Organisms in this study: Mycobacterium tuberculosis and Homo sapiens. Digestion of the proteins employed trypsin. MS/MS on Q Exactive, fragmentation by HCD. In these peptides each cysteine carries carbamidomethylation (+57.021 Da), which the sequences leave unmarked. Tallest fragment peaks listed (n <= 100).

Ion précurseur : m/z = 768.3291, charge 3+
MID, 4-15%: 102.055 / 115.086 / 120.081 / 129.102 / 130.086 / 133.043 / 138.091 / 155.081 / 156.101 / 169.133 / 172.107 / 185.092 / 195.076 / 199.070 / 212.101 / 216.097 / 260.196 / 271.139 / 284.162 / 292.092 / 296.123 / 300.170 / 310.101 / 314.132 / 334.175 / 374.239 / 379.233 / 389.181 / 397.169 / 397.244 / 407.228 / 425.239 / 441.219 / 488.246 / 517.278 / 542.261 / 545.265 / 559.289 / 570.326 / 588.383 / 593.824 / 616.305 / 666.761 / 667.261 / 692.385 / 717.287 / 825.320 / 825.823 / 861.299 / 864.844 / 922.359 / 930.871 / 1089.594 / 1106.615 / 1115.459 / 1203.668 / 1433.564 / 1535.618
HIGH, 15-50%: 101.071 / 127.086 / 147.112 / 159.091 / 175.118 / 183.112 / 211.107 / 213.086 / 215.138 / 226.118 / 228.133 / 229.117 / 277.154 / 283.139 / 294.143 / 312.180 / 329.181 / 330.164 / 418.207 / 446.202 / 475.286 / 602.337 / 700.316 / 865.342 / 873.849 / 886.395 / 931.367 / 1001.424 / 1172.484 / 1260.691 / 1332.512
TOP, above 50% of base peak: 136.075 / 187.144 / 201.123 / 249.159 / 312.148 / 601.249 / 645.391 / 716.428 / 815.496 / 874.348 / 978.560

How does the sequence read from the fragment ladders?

The neutral mass is 2301.965 Da for the 3+ precursor at m/z 768.3291.

We read the y series from the C-terminus, starting from water plus a proton (19.018):
y1 175.118: +156.100 = R
y2 312.180: +137.062 = H
y3 441.219: +129.039 = E
y4 601.249: +160.030 = C(+57.02)
y5 700.316: +99.067 = V
y6 886.395: +186.079 = W
y7 1001.424: +115.029 = D
y8 1115.459: +114.035 = N
y9 1172.484: +57.025 = G
y10 1332.512: +160.028 = C(+57.02)
y11 1433.564: +101.052 = T
The gap from the last y ion to the whole peptide (MH+) is 869.41, which corresponds to a stretch that the mass alone does not identify

Beginning at a proton (1.007), read the b ions from the N-terminus:
b2 229.117: +228.110 = possibly D + L/I, or E + V, or M + P (order not shown)
b3 330.164: +101.047 = T

Joining the ladders at b 330.164 and y 1433.564: 540.25 = a stretch that the mass alone does not identify

What the steps support is (228.110 Da)T(540.25 Da)TCGNDWVCEHR; they leave the rest open.

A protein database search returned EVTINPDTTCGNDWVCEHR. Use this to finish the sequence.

228.110 Da is EV, whose residues add up to 228.111.
540.25 Da is INPDT, whose residues add up to 540.254.
Whole peptide: calculated 2301.974 Da, measured 2301.965.

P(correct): 99%
Peak annotations: 201.123 a2, 874.348 y14 2+ M+1, 601.249 y4, 873.849 y14 2+, 175.118 y1, 886.395 y6, 229.117 b2, 700.316 y5, 1172.484 y9, 330.164 b3, 211.107 b2-H2O, 865.342 y14-NH3 2+, 312.180 y2, 931.367 y15 2+ M+1, 1332.512 y10, 329.181 internal-TIN, 1001.424 y7, 159.091 immonium W, 441.219 y3, 314.132 internal-PDT, 425.239 b4-H2O, 1433.564 y11, 930.871 y15 2+, 922.359 y15-NH3 2+, 102.055 a1, 864.844 y14-H2O 2+, 667.261 y10 2+ M+1, 825.823 y13 2+ M+1, 666.761 y10 2+, 296.123 internal-PDT-H2O, 1115.459 y8, 825.320 y13 2+, 133.043 immonium C(cam), 717.287 y11 2+
Probably mixed in: YLGPQYVAGITNLK (2+, m/z 768.92): 147.112 y1, 260.196 y2, 277.154 b2, 334.175 b3, 374.239 y3, 475.286 y4, 559.289 b5, 645.391 y6, 716.428 y7, 815.496 y8, 978.560 y9, 1106.615 y10, 1203.668 y11, 1260.691 y12